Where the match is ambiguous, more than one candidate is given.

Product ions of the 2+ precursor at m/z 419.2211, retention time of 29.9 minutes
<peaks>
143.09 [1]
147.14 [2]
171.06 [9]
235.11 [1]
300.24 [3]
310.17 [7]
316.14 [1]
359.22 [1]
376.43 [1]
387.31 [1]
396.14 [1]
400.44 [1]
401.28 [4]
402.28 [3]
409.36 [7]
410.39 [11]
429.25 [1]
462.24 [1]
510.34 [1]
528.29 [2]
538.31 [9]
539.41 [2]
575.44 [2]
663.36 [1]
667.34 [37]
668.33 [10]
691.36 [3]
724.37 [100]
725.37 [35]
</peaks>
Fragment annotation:
y1+	147.14
y2+	310.17
y3+	409.36
y4+	538.31
y5+	667.34
y6+	724.37
b2+	171.06
b3+	300.24
b4+	429.25
b5+	528.29
b6+	691.36
a4+	401.28
parent-H2O++	410.39
y4+ iso1	539.41
y5+ iso1	668.33
y6+ iso1	725.37
Best hit: IGEEVYK, almost certain, 99%
Modifications: none | Formula: C38H60N8O13 | Precursor error: -0.4 ppm | Matched intensity: 93% | Precursor neutral mass: 836.428 Da

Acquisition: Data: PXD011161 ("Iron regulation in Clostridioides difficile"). The origin of the sample is Clostridioides difficile 050-P50-2011. Cells lysed by sonication in urea/thiourea/CHAPS buffer, acetone precipitation, SDS-PAGE with lanes cut into 10 slices, in-gel trypsin digestion; nanoLC (self-packed C18, 80 min acetic acid/acetonitrile gradient) on an Orbitrap Elite. The sample: material: cells (cytoplasmic proteome); genotype: wild type; treatment: high iron; dose: 15 µM iron; time: exponential growth phase; medium: Clostridium difficile minimal medium (CDMM). Cleavage enzyme: trypsin. Instrument: LTQ Orbitrap Elite, CID. Low-resolution MS/MS; allow 0.5 m/z on fragment masses.